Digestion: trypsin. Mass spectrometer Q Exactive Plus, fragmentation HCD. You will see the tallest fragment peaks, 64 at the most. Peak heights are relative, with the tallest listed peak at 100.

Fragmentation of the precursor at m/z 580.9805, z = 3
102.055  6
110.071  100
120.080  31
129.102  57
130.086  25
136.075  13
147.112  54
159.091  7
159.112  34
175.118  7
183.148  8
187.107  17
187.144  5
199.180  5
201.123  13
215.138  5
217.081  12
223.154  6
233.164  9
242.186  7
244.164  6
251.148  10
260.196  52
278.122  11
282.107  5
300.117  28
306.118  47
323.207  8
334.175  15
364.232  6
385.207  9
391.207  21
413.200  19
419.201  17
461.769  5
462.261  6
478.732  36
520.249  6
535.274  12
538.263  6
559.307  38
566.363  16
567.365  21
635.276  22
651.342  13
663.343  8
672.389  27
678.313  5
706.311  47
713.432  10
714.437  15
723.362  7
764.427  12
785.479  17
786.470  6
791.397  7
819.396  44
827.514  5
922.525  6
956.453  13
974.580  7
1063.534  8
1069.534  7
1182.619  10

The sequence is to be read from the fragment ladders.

The neutral mass is 1739.920 Da for the 3+ precursor at m/z 580.9805.

y fragments, read from the C-terminus, starting with one water and one proton (19.018):
y1 147.112: +128.094 = K
y2 260.196: +113.084 = L/I
y 559.307: +299.111 = residues left unassigned
y 672.389: +113.082 = L/I
y 785.479: +113.090 = L/I
y 922.525: +137.046 = H
Remainder from the last y ion to MH+: 818.40 = residues left unassigned

b series, read from the N-terminus, beginning at a proton (1.007):
b 306.118: +305.111 = residues left unassigned
b 419.201: +113.083 = L/I
b 520.249: +101.048 = T
b 635.276: +115.027 = D
b 706.311: +71.035 = A
b 819.396: +113.085 = L/I
b 956.453: +137.057 = H
b 1069.534: +113.081 = L/I
b 1182.619: +113.085 = L/I

Putting the steps together: {305.111}LTDALHLL{299.111}LK. This is not a full sequence. Mass does not tell L from I, so L stands for either.

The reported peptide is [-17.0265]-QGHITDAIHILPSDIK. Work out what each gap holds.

305.111: [-17.0265]-QGH, 305.112 by calculation
299.111: PSD, 299.112 by calculation
Total: 1739.921 Da calculated, 1739.920 Da from the precursor.

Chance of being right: 99%
Ions assigned:
immonium H	110.071
y1-18	129.102
y1-17	130.086
y1	147.112
internal IT-28	187.144
internal IT	215.138
internal TD	217.081
internal HI-28	223.154
y2-18	242.186
internal HI	251.148
y2	260.196
a3	278.122
internal PSD-18	282.107
internal PSD	300.117
b3	306.118
internal IHI	364.232
a4	391.207
internal LPSD	413.200
b4	419.201
y8^2+	461.769
b9^2+	478.732
b5	520.249
b10^2+	535.274
y5	559.307
b6	635.276
y6	672.389
a7	678.313
b7	706.311
y7	785.479
a8	791.397
b8	819.396
y8	922.525
b9	956.453
b10	1069.534
b11	1182.619